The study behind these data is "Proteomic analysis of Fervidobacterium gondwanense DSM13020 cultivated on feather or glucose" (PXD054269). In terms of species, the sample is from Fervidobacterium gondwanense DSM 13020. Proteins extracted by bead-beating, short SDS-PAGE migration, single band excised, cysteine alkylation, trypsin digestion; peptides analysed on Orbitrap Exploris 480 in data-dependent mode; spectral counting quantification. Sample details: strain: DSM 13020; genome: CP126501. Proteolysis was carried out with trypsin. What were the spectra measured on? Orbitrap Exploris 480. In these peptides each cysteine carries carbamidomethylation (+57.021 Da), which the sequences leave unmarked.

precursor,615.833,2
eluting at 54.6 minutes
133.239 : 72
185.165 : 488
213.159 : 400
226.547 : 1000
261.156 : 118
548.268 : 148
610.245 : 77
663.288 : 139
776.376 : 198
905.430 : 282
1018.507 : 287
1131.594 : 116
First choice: VLLELDGTENK - 0.99
Elemental formula: C53H91N13O20 | Backbone bonds with an ion: 7 of 10 | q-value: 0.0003 | From protein: Enolase (eno, A0A1M7RZQ5) | Organism: Fervidobacterium gondwanense | Observed mass: 1229.651 Da | Order taken from the database: G7-E9, N10-K11
Explained peaks: a2 185.17, b2 213.16, y2 261.16, y5 548.27, y6 663.29, y7 776.38, y8 905.43, y9 1018.51, y10 1131.59